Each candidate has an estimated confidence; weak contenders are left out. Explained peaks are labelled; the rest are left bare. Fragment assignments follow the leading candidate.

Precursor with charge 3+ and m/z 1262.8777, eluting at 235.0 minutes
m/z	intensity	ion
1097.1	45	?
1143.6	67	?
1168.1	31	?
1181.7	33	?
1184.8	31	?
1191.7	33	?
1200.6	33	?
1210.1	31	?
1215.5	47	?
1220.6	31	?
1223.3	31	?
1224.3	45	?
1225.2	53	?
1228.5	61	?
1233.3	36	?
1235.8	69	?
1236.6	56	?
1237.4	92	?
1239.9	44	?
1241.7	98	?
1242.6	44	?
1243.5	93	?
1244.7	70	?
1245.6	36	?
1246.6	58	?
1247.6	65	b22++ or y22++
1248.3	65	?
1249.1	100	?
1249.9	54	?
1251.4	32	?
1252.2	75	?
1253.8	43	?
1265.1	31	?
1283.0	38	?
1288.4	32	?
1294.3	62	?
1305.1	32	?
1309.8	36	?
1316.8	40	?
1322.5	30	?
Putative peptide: DGQPVC[Carbamidomethyl]YDMEVPDSGIDLQC[Carbamidomethyl]TLAPDGSFAWTWR (prob. 40%) / [TMT6plex]-MADVLDLHEAGGEDFAMDEDGDGEESGGDC[Carbamidomethyl]GK[TMT6plex] (prob. 15%)
More than one sequence is compatible with the scan.
Neutral mass: 3785.611 Da

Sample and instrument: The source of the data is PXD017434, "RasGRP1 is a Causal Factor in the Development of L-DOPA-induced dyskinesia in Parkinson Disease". organism=Mus musculus. Experimental condition: material: striatum; treatment: L-DOPA; extract: phosphopeptide enrichment (Fe-NTA). Protease for the digest: trypsin. Data were collected with CID fragmentation on Orbitrap Fusion. Fragment masses are of low resolution, good to about 0.5 m/z.